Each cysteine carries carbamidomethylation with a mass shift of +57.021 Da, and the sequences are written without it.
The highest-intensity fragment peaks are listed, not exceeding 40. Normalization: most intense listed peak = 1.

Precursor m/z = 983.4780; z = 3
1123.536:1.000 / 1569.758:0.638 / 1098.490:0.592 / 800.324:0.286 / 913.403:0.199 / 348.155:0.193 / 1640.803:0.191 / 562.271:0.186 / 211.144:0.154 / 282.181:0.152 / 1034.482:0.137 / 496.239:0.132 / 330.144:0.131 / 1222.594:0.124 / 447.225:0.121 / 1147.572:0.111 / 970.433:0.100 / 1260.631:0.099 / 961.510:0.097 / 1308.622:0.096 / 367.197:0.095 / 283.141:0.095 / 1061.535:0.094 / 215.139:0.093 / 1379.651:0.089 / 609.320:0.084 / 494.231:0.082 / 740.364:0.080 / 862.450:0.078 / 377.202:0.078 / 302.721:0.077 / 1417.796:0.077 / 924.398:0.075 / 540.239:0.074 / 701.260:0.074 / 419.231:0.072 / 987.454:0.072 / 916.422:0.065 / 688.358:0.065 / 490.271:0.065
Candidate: M[Oxidation]DHVSDVLGQPIAPSYVPGTQSLYSDR
Conf.: good, 90%
Mods: oxidation on M1
Calculated monoisotopic mass: 2947.4022 Da
Cleavages seen: 11 of 26
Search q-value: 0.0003
Taxon: Caenorhabditis elegans
Observed mass: 2947.412 Da
Residues the ladder does not order: M1-D6, P11-I12, P14-Y16, P18-Q21, S22-L23, Y24-R27
Peak assignments:
1123.536	y10+
1569.758	y14+
1098.490	b10+
800.324	b7+
913.403	b8+
348.155	internal-PSY
1640.803	y15+
562.271	y10++
211.144	internal-PI
282.181	internal-PIA
330.144	internal-PSY-H2O
1222.594	y11+
447.225	internal-PSYV
970.433	b9+
1308.622	b12+
283.141	internal-GQP
1379.651	b13+
740.364	y6+
540.239	y4+
701.260	b6+

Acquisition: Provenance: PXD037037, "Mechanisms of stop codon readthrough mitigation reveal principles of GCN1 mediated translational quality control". The study's record names Caenorhabditis elegans and Homo sapiens. Proteins were digested with trypsin. These are HCD spectra acquired on Q Exactive HF.